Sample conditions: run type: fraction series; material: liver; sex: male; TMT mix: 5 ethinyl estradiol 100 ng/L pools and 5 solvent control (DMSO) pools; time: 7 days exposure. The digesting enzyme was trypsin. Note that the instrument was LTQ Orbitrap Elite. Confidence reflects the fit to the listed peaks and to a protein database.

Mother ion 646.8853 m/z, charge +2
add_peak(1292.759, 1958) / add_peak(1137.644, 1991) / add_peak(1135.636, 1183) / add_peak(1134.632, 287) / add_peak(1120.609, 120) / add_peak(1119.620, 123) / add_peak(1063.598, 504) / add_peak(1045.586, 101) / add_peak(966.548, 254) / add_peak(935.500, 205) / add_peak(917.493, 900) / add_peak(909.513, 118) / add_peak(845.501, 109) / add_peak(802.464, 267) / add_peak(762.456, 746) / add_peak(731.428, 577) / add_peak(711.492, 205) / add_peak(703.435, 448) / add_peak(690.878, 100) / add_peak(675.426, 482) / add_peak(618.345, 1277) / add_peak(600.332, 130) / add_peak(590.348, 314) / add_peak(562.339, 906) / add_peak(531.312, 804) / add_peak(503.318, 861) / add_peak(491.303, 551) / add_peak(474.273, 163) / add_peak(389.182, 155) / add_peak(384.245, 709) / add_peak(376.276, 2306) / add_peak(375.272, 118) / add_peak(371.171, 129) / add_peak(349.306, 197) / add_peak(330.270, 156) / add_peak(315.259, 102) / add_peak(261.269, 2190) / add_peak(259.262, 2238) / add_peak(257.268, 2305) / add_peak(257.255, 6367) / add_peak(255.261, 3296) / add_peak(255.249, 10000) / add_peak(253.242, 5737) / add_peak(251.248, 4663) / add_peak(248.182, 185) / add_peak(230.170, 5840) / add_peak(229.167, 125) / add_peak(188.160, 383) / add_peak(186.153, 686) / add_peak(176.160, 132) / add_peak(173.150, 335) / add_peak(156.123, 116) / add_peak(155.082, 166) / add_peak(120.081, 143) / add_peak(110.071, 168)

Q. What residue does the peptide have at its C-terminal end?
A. Lysine (K).

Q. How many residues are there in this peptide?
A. 8 residues.

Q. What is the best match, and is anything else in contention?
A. [+229.1629]-PGFSIADK[+229.1629]
How sure: high, 99%

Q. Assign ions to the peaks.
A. 230.170 [tag ion] | 376.276 [y1] | 1292.759 [parent] | 618.345 [b4] | 562.339 [y3] | 917.493 [b7] | 503.318 [a3] | 531.312 [b3] | 762.456 [y5] | 384.245 [b2] | 731.428 [b5] | 491.303 [y2] | 675.426 [y4] | 703.435 [a5] | 590.348 [a4] | 802.464 [b6] | 966.548 [y7] | 474.273 [y2-NH3] | 120.081 [immonium F] | 600.332 [b4-H2O]